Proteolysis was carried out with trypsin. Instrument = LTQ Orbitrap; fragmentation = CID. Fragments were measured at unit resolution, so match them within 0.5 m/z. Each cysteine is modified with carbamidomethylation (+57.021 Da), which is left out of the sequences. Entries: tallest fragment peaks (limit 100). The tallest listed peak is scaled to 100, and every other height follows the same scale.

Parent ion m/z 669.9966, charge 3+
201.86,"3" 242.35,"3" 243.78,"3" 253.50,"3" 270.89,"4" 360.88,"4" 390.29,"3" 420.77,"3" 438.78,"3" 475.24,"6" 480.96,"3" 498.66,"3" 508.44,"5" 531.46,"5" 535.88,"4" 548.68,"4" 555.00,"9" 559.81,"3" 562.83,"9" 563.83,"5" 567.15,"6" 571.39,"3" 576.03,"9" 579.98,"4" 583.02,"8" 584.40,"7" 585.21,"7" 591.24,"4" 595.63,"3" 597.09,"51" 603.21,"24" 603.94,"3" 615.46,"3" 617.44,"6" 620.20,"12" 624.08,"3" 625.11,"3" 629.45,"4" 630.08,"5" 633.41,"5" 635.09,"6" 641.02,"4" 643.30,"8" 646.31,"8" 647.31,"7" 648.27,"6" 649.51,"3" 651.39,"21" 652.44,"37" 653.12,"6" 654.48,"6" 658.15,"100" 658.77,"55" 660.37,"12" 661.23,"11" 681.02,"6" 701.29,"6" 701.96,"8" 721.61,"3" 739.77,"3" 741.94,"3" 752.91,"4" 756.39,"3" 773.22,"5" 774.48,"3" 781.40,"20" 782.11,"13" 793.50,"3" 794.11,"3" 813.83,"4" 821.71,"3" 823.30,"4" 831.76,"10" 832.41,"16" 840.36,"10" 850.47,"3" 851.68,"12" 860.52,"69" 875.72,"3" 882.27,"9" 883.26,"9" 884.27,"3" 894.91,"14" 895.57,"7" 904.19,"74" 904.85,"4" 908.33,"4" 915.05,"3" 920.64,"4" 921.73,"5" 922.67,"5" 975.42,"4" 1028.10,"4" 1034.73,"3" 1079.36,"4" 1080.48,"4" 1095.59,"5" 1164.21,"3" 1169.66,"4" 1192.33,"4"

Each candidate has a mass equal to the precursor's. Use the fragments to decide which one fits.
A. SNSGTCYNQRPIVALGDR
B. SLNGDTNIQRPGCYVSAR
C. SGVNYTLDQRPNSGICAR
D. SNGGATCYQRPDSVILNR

A. Ion matches (b and y): 18 for A, 5 for B, 6 for C and 12 for D.

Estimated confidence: near certain
Peak labels: 904.19 -> y16^2 | 860.52 -> y15^2 | 597.09 -> y16-H2O^3 | 603.21 -> y16^3 | 781.40 -> y13^2 | 832.41 -> y14^2 | 894.91 -> y16-H2O^2 | 620.20 -> y11^2 | 840.36 -> y8 | 562.83 -> y10^2 | 576.03 -> b10-H2O^2